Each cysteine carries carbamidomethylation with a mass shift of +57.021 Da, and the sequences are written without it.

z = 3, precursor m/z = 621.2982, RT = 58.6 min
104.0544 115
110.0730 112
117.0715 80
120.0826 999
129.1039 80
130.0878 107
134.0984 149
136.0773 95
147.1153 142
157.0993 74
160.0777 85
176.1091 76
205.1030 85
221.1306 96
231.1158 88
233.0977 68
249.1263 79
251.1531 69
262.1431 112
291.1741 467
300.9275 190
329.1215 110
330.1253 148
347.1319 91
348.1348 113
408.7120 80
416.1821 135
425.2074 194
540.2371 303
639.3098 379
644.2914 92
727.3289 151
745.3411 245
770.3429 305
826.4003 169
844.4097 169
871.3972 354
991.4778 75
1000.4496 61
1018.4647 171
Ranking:
1. FMHLDTVFTMVDYDK - 99%
Theoretical neutral mass: 1860.8426 Da
Precursor error: +16.2 ppm
Bond coverage: 11 of 14
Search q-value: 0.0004
From protein: Arginine deiminase (arcA, A0AAW8RAT9)
Peak labels: imm(M) 104.05, imm(H) 110.07, imm(F) 120.08, y1-H2O 129.10, y1-NH3 130.09, imm(Y) 136.08, y1 147.12, int. TM-CO 205.10, int. FT-CO 221.13, int. FT-H2O 231.12, int. TM 233.10, int. FT 249.13, int. HL 251.15, y2 262.14, b3 416.18, y3 425.21, y4 540.24, y5 639.31, b5 644.29, b6-H2O 727.33, b6 745.34, y6 770.34, b7-H2O 826.40, b7 844.41, y7 871.40, b8 991.48, y8-H2O 1000.45, y8 1018.46

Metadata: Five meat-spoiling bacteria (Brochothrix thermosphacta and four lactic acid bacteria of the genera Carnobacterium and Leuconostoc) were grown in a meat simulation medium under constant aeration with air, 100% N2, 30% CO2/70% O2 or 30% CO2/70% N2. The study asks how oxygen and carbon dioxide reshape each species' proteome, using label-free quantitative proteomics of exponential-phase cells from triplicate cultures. The sample: material: bacterial cells; medium: meat simulation medium; time: exponential growth phase. Protease for the digest: trypsin. Instrument and fragmentation method: Q Exactive HF-X, HCD.